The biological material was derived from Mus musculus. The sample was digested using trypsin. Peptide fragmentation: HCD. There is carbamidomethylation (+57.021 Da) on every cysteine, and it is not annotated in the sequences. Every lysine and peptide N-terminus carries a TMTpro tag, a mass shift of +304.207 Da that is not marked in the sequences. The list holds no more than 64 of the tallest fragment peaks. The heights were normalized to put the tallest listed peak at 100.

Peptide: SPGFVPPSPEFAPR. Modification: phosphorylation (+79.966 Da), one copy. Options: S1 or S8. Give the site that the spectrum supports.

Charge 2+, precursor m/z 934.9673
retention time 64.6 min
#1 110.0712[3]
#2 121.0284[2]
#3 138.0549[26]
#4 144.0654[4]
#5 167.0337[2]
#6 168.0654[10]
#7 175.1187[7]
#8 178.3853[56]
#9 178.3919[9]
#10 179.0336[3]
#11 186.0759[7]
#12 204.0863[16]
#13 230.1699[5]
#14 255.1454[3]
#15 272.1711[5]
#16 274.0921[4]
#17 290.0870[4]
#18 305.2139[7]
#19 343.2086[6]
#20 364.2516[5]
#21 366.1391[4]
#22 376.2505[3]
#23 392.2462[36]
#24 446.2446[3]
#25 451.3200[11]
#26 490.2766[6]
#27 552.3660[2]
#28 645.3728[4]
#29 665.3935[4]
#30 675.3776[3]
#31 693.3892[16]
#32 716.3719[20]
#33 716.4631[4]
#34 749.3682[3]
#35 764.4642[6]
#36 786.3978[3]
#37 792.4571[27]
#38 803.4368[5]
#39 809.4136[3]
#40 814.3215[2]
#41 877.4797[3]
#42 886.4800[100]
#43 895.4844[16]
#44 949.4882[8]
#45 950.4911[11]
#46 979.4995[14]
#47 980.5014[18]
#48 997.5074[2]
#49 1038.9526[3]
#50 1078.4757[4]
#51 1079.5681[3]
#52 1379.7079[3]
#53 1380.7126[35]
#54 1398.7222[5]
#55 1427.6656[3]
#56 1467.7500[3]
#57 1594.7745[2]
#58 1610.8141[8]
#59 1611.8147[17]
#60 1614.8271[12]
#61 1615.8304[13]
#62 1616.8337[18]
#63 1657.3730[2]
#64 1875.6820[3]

The site of modification is S8; the peptide is SPGFVPPS(ph)PEFAPR. Evidence: b1+ at 392.2462, b4+ at 693.3892 and b5+ at 792.4571. Fits S8. Does not fit S1.

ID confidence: 0.99
Peak annotations:
175.1187 y1+
255.1454 y2-NH3+
272.1711 y2+
305.2139 cleaved tag
343.2086 y3+
364.2516 a1+
392.2462 b1+
490.2766 y4+
665.3935 a4+
675.3776 b4-H2O+
693.3892 b4+
716.3719 y6+
764.4642 a5+
792.4571 b5+
979.4995 y9-H3PO4+